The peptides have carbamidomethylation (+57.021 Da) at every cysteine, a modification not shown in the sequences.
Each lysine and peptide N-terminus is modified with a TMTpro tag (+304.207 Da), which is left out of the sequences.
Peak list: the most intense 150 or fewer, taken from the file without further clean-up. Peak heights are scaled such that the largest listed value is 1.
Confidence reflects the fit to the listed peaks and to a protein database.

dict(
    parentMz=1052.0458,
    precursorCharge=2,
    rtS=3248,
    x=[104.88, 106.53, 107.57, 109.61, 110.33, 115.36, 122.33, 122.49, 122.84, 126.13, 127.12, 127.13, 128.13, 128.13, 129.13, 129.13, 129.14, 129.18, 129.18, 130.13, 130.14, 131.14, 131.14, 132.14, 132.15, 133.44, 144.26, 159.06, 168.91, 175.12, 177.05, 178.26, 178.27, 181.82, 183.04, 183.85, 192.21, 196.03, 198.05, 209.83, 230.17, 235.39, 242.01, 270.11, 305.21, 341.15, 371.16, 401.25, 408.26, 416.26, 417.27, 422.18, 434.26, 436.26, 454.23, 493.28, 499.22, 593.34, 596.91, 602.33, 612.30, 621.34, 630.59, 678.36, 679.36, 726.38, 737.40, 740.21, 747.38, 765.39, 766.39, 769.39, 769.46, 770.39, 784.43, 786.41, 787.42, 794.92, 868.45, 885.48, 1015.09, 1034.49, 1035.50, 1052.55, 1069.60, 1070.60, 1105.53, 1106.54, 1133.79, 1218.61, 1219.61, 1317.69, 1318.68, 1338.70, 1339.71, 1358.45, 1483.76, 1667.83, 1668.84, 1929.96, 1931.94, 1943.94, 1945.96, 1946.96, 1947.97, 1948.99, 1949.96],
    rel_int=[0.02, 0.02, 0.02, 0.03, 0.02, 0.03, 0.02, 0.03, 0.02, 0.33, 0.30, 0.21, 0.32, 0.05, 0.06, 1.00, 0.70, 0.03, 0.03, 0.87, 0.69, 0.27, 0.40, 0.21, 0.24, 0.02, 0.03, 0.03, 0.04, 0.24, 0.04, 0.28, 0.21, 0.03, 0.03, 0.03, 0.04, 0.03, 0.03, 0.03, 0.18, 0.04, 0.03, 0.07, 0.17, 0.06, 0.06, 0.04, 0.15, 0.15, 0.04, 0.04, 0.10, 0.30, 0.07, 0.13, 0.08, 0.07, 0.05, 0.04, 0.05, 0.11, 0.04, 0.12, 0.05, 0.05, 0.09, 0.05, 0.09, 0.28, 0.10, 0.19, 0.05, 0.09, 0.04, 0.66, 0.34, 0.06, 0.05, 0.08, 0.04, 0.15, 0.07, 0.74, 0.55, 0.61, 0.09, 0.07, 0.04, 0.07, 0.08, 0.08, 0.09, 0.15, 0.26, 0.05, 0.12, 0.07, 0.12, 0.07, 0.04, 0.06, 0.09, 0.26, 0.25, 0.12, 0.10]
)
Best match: MGQGSPGDALVPSGEQLR
Match confidence: 99%
Monoisotopic mass: 2102.0751 Da
Mass error: +0.9 ppm
Cleavages seen: 12 of 17
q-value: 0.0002
Precursor neutral mass: 2102.077 Da
Stretches of unproven order: P6-D8, P12-S13, G14-E15, Q16-L17
Fragment assignments:
126.13	reporter ion
127.12	reporter ion
127.13	reporter ion
128.13	reporter ion
128.13	reporter ion
129.13	reporter ion
129.13	reporter ion
129.14	reporter ion
130.13	reporter ion
130.14	reporter ion
131.14	reporter ion
131.14	reporter ion
132.14	reporter ion
132.15	reporter ion
175.12	y(1)
270.11	int PGD
305.21	cleaved tag
341.15	int PGDA
371.16	int PSGE
408.26	a(1)
416.26	y(3)
417.27	y(3) 13C
436.26	b(1)
454.23	int PGDAL
493.28	b(2)
499.22	int PSGEQ
593.34	a(3)
602.33	y(5)
612.30	int PSGEQL
621.34	b(3)
678.36	b(4)
679.36	b(4) 13C
737.40	a(5)
747.38	b(5)-H2O
765.39	b(5)
766.39	b(5) 13C
769.39	y(7)-NH3
770.39	y(7)-NH3 13C
786.41	y(7)
787.42	y(7) 13C
868.45	y(8)-NH3
885.48	y(8)
1034.49	b(8)
1035.50	b(8) 13C
1069.60	y(10)
1070.60	y(10) 13C
1105.53	b(9)
1106.54	b(9) 13C
1218.61	b(10)
1219.61	b(10) 13C
1317.69	b(11)
1318.68	b(11) 13C
1338.70	y(13)
1483.76	b(13)-H2O
1667.83	y(17)
1668.84	y(17) 13C

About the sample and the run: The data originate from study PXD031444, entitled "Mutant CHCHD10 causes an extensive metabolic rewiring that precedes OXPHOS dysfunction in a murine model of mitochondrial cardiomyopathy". Derived from Mus musculus. The sample: material: heart. The digesting enzyme was trypsin. How were the spectra acquired? On Orbitrap Fusion Lumos, using HCD.